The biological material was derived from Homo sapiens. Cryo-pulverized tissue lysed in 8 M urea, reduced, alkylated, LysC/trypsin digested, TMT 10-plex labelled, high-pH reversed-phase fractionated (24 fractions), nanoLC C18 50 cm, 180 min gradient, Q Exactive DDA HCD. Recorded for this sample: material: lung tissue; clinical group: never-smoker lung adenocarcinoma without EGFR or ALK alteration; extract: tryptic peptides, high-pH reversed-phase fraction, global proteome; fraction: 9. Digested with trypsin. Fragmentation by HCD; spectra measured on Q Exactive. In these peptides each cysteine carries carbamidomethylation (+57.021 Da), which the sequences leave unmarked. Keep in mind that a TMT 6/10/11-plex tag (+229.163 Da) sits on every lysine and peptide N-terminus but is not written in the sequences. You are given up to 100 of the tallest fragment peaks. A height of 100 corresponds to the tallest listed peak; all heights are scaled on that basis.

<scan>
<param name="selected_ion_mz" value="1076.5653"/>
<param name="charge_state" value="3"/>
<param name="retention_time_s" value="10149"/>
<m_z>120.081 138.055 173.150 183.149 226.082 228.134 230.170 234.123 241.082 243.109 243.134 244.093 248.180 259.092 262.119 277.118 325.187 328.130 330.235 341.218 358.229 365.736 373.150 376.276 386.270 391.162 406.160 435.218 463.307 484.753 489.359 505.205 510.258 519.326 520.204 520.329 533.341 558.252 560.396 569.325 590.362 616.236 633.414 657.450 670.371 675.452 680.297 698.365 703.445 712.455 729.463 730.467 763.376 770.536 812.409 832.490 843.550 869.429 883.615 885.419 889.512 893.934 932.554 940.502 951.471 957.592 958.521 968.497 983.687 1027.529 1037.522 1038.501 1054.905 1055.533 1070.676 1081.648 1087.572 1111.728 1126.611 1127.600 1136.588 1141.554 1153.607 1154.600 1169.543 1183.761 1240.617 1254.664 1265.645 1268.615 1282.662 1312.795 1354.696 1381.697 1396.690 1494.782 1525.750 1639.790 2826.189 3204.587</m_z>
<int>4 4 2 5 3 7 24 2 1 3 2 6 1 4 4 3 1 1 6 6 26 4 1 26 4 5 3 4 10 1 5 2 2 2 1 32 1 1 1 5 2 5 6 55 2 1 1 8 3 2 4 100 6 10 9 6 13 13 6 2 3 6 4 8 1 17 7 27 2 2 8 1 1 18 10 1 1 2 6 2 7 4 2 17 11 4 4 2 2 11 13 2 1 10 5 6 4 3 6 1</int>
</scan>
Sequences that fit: {"QPNENGVSVQNENFEEIINLPIGSK": "99%"}
Formula: C135[13C]8H229N35[15N]2O47
Theoretical neutral mass: 3226.6876 Da
Intensity explained: 69%
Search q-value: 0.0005
Taxon: Homo sapiens
Precursor neutral mass: 3226.674 Da
Annotation:
730.467 y5
520.329 y3
968.497 b7
376.276 y1
358.229 b1
230.170 tag ion
1055.533 b8
1154.600 b9
957.592 y7
1282.662 b10
869.429 b6
843.550 y6
1070.676 y8
463.307 y2
812.409 b5
940.502 a7
1037.522 b8-18
698.365 b4
1136.588 b9-18
228.134 internal VQ
244.093 internal NE
330.235 a1
633.414 y4
1126.611 a9
341.218 internal IIN
1396.690 b11
569.325 b3
391.162 internal ENF
365.736 y5(2+)
1525.750 b12
259.092 internal EE
1183.761 y9
262.119 internal NF
120.081 imm. F
277.118 internal FE
1639.790 b13
226.082 internal NE-18
243.109 internal QN
406.160 internal FEE
712.455 y5-18
1312.795 y10
670.371 a4
1254.664 a10
243.134 internal EI
505.205 internal NENF
234.123 internal NF-28
373.150 internal ENF-18
241.082 internal EE-18
520.204 internal ENFE
951.471 b7-17
1038.501 b8-17
325.187 internal NLP